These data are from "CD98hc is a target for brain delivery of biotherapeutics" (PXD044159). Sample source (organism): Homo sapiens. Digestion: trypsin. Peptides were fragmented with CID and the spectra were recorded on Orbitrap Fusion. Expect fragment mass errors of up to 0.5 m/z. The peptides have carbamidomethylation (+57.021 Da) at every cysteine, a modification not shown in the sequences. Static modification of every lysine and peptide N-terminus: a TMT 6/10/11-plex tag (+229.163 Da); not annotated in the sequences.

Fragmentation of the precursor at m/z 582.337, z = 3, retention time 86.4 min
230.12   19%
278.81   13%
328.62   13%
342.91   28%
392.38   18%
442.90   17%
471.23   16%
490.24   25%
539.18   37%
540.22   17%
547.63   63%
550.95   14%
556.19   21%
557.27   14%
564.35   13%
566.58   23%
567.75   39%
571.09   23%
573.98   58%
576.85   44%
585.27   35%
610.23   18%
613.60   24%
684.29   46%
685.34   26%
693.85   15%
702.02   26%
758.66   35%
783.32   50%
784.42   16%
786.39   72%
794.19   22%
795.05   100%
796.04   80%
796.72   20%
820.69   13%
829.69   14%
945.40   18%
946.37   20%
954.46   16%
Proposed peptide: IQNVVTSFAPQRR
Estimated probability: 99%
Mods: only the fixed ones; Share of listed intensity explained: 41%; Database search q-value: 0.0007; Observed mass: 1743.989 Da; Residues the ladder does not order: S7-A9, Q11-R12
Labelled peaks: 786.39 [b12++] | 783.32 [b5+] | 684.29 [b4+] | 539.18 [y4-NH3+] | 585.27 [b3+] | 685.34 [b4+ isotope] | 702.02 [y12++] | 556.19 [y4+] | 230.12 [y3++] | 945.40 [y8-NH3+] | 610.23 [y5-NH3+] | 540.22 [y4-NH3+ isotope] | 442.90 [b6++] | 471.23 [b2+] | 954.46 [b7-NH3+] | 784.42 [b5+ isotope] | 550.95 [b8-H2O++] | 278.81 [y4++]